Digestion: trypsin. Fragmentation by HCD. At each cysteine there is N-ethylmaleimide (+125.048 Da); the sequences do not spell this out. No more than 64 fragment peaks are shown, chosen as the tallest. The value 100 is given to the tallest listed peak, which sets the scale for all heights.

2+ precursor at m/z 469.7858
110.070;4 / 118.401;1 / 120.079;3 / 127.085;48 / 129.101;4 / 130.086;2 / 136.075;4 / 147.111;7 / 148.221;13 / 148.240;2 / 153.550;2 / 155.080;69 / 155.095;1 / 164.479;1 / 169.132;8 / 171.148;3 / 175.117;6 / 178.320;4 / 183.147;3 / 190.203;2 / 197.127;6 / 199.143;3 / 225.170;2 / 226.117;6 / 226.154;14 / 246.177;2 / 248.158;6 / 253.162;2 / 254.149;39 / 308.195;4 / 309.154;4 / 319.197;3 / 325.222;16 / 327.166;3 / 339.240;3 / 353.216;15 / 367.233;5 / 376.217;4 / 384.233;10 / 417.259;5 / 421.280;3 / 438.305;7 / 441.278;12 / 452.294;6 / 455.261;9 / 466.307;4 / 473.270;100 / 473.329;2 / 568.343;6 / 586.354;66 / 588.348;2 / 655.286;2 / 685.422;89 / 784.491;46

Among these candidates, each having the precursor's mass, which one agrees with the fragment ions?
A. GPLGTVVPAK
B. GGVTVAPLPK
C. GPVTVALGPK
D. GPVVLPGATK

Answer: D
The b and y ion matches total 4 for A, 2 for B, 6 for C and 13 for D.

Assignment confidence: 0.99
Marked peaks: y5 (473.270), y7 (685.422), b2 (155.080), y6 (586.354), a2 (127.085), y8 (784.491), b3 (254.149), a4 (325.222), b4 (353.216), a3 (226.154), y9^2 (441.278), y8-NH3^2 (384.233), y5-H2O (455.261), internal PV-CO (169.132), a5 (438.305), y1 (147.111), y6-H2O (568.343), y2 (248.158), internal PV (197.127), internal PGA (226.117), internal VLPG (367.233), b5 (466.307), y1-H2O (129.101), y4 (376.217), internal PGAT (327.166), y3 (319.197), internal VV-CO (171.148), internal VV (199.143), y1-NH3 (130.086)